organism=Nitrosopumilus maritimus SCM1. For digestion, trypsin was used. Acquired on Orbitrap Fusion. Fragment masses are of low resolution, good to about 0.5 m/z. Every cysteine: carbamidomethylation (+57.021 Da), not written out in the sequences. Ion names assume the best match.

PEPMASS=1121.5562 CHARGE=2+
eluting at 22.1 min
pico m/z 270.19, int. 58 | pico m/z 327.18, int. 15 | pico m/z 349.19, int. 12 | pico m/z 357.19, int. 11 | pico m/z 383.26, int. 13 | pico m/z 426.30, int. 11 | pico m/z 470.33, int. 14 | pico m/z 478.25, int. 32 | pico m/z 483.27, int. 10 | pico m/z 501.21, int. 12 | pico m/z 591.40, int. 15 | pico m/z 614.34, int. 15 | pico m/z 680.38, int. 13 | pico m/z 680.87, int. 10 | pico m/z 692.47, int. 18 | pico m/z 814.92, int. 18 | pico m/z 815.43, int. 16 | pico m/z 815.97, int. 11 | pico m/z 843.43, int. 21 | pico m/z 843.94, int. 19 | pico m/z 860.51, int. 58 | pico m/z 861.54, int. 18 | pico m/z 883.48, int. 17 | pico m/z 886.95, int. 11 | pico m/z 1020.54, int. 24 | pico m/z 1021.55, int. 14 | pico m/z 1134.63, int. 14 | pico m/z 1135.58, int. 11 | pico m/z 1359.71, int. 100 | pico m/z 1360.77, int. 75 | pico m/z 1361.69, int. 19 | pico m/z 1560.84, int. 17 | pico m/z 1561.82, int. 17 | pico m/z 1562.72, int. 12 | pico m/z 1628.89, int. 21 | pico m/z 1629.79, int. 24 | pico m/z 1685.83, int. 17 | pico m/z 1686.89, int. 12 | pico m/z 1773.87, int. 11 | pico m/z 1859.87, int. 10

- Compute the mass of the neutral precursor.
  Neutral mass: 2241.098 Da; formula: (m/z − 1.00728) × 2.

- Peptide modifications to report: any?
  No, nothing to report.

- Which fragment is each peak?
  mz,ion
349.19,y3
478.25,y4
591.40,y5
692.47,y6
860.51,y8
1020.54,y9
1134.63,y10
1359.71,y12
680.38,y12 2+
1628.89,y15
814.92,y15 2+
1685.83,y16
886.95,y17 2+
1859.87,y18
270.19,b3
383.26,b4
470.33,b5
614.34,b7
883.48,b10
843.43,y8-NH3 or y16 2+
861.54,y8 isotope
1021.55,y9 isotope
1135.58,y10 isotope
1360.77,y12 isotope
1629.79,y15 isotope
1686.89,y16 isotope

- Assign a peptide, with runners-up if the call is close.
  - GIVLSSGPGDPQNCPATIETTK 99%

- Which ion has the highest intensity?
  The ion y12 gives the peak at m/z 1359.71; it corresponds to the last 12 residues (PQNCPATIETTK), charge 1+.

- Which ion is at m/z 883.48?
  Assignment for m/z 883.48: b10, i.e. the first 10 residues (GIVLSSGPGD), charge 1+.

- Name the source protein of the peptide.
  Carbamoyl phosphate synthase small chain (carA, A9A4K4), residues 242 to 263.

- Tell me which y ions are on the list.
  y3, y4, y5, y6, y8, y9, y10, y12, y15, y16, y17 and y18.